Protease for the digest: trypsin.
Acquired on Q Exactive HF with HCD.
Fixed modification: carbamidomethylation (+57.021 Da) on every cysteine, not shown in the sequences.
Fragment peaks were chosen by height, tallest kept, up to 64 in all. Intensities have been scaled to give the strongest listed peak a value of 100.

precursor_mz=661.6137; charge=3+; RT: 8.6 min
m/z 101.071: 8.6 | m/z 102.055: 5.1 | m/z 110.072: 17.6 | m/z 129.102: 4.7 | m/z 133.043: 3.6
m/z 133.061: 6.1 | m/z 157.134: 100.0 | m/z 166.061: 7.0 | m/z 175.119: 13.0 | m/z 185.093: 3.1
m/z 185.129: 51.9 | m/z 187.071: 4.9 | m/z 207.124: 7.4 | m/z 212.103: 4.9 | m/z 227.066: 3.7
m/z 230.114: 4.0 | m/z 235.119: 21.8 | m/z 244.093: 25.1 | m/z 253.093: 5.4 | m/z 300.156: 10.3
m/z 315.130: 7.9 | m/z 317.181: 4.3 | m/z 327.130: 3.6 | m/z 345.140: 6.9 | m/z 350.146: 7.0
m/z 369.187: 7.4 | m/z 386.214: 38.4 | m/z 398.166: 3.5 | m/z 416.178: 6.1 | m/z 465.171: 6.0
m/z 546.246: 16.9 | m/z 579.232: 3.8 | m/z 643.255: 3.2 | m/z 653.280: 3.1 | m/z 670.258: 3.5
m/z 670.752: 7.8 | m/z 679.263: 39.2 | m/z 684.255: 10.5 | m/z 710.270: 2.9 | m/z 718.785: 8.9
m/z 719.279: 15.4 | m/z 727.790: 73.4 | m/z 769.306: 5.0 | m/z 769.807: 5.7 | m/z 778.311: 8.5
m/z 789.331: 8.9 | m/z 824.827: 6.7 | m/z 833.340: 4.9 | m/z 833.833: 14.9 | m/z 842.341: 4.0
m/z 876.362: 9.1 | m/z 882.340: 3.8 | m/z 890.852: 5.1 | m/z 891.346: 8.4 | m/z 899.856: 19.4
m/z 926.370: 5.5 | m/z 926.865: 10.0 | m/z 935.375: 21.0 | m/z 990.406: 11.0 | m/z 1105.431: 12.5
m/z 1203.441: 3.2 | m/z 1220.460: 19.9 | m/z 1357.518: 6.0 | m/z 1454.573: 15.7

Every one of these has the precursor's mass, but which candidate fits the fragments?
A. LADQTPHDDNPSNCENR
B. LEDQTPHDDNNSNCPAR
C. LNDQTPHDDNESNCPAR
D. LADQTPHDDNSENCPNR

Answer: D
b and y ions matched: 15 for A, 2 for B, 2 for C and 18 for D.

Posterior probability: 0.99
Peaks accounted for: y1 (175.119); y3 (386.214); y4 (546.246); y6 (789.331); y7 (876.362); y8 (990.406); y9 (1105.431); y10 (1220.460); y11 (1357.518); y11²⁺ (679.263); y12 (1454.573); y12²⁺ (727.790); y13²⁺ (778.311); y14²⁺ (842.341); y15²⁺ (899.856); y16²⁺ (935.375); b2 (185.129); b3 (300.156); y3-NH3 (369.187); y10-NH3 (1203.441); y11-H2O²⁺ (670.258); y11-NH3²⁺ (670.752); y12-H2O²⁺ (718.785); y12-NH3²⁺ (719.279); y13-H2O²⁺ (769.306); y13-NH3²⁺ (769.807); y14-H2O²⁺ (833.340); y14-NH3²⁺ (833.833); y15-H2O²⁺ (890.852); y15-NH3²⁺ (891.346); y16-H2O²⁺ (926.370); y16-NH3²⁺ (926.865); a2 (157.134); internal AD (187.071); internal PH-CO (207.124); internal PN (212.103); internal QT (230.114); internal PH (235.119); internal DQ (244.093); internal HD (253.093); internal ADQ (315.130); internal DQT-H2O (327.130); internal DQT (345.140); internal PHD (350.146); internal ADQT (416.178); internal PHDD (465.171); imm. Q (101.071); imm. E (102.055); imm. H (110.072); imm. C(cam) (133.043)